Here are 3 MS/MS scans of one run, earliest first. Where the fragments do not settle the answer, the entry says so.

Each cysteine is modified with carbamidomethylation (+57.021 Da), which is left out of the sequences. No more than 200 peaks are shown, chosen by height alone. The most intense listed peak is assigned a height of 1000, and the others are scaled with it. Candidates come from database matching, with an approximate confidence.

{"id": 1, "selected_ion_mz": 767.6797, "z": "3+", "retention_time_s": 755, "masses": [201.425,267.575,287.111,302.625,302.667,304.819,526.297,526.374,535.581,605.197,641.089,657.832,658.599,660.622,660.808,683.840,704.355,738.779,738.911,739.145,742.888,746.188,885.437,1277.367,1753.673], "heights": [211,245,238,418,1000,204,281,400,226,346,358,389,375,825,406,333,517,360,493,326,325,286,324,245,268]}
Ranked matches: unknown

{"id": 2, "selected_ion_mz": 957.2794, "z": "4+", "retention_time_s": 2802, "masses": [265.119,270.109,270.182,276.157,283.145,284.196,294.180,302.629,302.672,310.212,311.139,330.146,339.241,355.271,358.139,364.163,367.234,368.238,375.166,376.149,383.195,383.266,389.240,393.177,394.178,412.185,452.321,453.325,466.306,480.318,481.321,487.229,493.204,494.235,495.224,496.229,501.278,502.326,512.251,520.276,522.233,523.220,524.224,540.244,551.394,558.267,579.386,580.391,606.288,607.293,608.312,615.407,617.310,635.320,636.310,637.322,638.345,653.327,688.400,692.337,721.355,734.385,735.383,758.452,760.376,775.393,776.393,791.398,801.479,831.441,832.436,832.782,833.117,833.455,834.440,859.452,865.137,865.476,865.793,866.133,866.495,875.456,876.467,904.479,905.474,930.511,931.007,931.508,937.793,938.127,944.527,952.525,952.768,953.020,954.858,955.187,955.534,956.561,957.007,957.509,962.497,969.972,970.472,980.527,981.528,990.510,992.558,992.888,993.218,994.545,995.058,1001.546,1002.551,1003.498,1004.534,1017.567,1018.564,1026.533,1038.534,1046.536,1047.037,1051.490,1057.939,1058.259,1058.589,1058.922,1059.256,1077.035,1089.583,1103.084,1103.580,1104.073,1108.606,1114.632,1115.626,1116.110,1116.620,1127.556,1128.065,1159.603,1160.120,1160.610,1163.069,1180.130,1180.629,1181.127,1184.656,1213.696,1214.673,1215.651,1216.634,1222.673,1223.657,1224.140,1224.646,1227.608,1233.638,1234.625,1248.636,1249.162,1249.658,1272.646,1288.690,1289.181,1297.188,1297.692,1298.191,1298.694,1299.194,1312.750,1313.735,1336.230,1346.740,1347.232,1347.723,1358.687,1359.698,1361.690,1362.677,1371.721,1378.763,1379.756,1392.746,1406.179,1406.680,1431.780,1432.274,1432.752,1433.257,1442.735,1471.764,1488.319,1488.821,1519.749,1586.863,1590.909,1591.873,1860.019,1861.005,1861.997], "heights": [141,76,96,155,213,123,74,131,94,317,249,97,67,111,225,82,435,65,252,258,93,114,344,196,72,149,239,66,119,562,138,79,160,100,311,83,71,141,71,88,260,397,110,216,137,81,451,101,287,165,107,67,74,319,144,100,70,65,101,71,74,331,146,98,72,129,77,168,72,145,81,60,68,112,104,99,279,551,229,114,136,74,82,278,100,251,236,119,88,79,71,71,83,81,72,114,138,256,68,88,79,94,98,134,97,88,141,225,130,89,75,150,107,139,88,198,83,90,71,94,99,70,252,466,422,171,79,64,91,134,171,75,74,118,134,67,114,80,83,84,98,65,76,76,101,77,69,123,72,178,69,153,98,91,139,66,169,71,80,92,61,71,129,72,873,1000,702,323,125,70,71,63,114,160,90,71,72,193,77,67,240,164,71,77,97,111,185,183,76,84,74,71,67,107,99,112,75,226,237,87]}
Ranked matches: not identified

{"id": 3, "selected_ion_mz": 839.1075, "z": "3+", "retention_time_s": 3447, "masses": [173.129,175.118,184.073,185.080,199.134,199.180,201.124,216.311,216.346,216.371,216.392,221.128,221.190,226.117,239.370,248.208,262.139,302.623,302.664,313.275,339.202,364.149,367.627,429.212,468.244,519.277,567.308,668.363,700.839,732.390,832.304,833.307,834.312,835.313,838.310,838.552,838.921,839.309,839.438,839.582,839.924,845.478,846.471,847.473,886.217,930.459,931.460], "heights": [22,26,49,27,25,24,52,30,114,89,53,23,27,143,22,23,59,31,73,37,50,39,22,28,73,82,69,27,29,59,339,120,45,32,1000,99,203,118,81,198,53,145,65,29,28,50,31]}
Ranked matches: no reliable match

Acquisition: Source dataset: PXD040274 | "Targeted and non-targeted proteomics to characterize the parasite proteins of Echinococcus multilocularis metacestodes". Taxon: Echinococcus multilocularis. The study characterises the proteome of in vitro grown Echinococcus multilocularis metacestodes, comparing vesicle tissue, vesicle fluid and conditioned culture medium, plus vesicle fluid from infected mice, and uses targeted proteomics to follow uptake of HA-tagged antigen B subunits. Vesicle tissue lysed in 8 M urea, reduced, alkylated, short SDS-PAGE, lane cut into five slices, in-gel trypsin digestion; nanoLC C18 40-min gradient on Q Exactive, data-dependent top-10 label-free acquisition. Experimental condition: material: metacestode vesicle tissue; method: nanoLC C18, Q Exactive, data-dependent label-free. Protein digestion was performed with trypsin. The data were collected using HCD fragmentation.